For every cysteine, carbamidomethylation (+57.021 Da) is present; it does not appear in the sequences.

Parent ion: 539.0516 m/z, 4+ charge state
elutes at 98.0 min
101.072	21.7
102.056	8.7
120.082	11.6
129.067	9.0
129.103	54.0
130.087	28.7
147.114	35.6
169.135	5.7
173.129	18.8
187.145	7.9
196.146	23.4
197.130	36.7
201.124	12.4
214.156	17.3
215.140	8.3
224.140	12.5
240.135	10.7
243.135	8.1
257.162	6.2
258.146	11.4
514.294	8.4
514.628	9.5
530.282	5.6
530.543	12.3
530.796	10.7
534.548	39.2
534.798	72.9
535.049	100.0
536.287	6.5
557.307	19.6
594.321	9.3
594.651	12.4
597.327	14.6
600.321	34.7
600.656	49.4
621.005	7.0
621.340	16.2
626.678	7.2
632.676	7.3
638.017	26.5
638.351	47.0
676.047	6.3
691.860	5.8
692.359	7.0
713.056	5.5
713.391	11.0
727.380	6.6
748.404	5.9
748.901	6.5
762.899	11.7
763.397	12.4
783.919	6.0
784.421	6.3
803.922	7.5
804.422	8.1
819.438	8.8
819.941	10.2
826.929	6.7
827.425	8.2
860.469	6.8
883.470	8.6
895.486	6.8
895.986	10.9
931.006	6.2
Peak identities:
535.05: parent-NH3(4+) isotope
534.80: parent-NH3(4+)
129.10: y1-H2O
600.66: y15(3+) isotope
638.35: y16(3+) isotope
534.55: parent-H2O(4+)
147.11: y1
600.32: y15(3+)
130.09: y1-NH3
638.02: y16(3+)
101.07: a1
557.31: y14(3+)
214.16: a2
224.14: b2-H2O
258.15: y2-NH3
713.39: y7-NH3
895.99: b15-NH3(2+)
514.63: y13(3+) isotope
102.06: immonium E
514.29: y13(3+)
804.42: b13-NH3(2+) isotope
803.92: b13-NH3(2+)
895.49: b15-H2O(2+)
257.16: y2-H2O
931.01: b16-H2O(2+)
Candidate peptides: {"QLLEELERQRQAELAAQK": 0.90}
Modifications: none | Calculated mass: 2152.1600 Da | Intensity explained: 63% | Source protein: Arginine and glutamate-rich protein 1 (ARGLU1, Q9NWB6) | Position in protein: 171-188 | Order not shown by the fragments: Q1-L2, L6-Q17

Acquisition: The sample was sourced from Homo sapiens. Conditions of this sample: method: Q Exactive, LC-MS/MS. The peptides come from proteins digested with trypsin. Note that fragmentation was by HCD.